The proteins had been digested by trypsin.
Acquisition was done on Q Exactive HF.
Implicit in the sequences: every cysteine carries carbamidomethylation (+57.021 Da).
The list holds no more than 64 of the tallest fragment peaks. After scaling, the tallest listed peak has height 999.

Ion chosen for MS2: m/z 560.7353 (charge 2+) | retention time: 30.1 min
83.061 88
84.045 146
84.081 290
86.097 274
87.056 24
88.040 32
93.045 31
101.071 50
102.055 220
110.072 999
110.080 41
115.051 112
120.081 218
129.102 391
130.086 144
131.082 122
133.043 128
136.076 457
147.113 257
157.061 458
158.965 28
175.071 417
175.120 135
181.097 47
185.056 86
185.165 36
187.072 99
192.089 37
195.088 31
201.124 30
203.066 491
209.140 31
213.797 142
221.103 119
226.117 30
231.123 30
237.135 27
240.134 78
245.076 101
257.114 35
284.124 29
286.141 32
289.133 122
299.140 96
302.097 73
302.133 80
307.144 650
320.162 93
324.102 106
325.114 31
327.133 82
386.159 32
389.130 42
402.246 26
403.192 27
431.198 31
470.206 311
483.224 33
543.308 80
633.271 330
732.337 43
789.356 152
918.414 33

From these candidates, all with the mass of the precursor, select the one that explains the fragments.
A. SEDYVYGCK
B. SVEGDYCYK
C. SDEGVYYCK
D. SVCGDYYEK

Answer: C (SDEGVYYCK). b and y ions matched: 3 for A, 3 for B, 9 for C and 1 for D.

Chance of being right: 0.99
Peaks accounted for: y2 = 307.144, b2 = 203.066, imm(Y) = 136.076, a2 = 175.071, y1-H2O = 129.102, y4 = 633.271, y3 = 470.206, imm(K-NH3) = 84.081, y1 = 147.113, imm(E) = 102.055, y6 = 789.356, imm(E-H2O) = 84.045, y1-NH3 = 130.086, imm(C(cam)) = 133.043, y2-H2O = 289.133, internal-GVY = 320.162, b2-H2O = 185.056, internal-DEG = 302.097, y5 = 732.337, b4 = 389.130, y7 = 918.414, internal-GVYY = 483.224, internal-EGV = 286.141, imm(D) = 88.040